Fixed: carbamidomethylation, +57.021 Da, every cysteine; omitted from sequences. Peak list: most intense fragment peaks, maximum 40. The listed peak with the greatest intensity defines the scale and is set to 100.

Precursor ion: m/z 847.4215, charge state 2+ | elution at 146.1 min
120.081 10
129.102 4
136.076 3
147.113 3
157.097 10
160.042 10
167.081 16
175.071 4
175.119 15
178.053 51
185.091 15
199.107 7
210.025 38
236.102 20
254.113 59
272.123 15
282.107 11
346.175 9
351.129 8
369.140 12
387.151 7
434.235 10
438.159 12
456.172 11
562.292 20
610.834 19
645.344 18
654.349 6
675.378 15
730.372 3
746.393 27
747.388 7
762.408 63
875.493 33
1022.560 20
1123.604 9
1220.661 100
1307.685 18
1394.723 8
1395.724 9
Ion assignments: 175.119 y1; 434.235 y4; 562.292 y5; 675.378 y6; 762.408 y7; 875.493 y8; 1022.560 y9; 1123.604 y10; 1220.661 y11; 610.834 y11++; 1307.685 y12; 654.349 y12++; 1394.723 y13; 746.393 y14++; 387.151 b4; 645.344 y12-H2O++; 282.107 b3-H2O; 369.140 b4-H2O; 456.172 b5-H2O; 175.071 a2; 272.123 a3; 157.097 SP-CO internal; 167.081 SP-H2O internal; 185.091 SP internal; 199.107 PT internal; 346.175 PTF internal; 120.081 imm. F; 1395.724 y13 M+1
Top candidate: DSPSSPTFISIQSATR
How sure: near certain, 99%
Modifications: none; Molecular formula: C72H116N20O27; Mass error: -2.0 ppm; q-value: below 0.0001; Order taken from the database: D1-S2, S13-T15

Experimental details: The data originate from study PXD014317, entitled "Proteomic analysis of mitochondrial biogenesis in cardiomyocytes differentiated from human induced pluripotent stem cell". The study's record names Homo sapiens and Mus musculus. Conditions of this sample: material: iPSC-derived cardiomyocytes; time: day 105 of differentiation; extract: mitochondria-enriched protein extract. The digesting enzyme was trypsin. The peptides were measured on Q Exactive.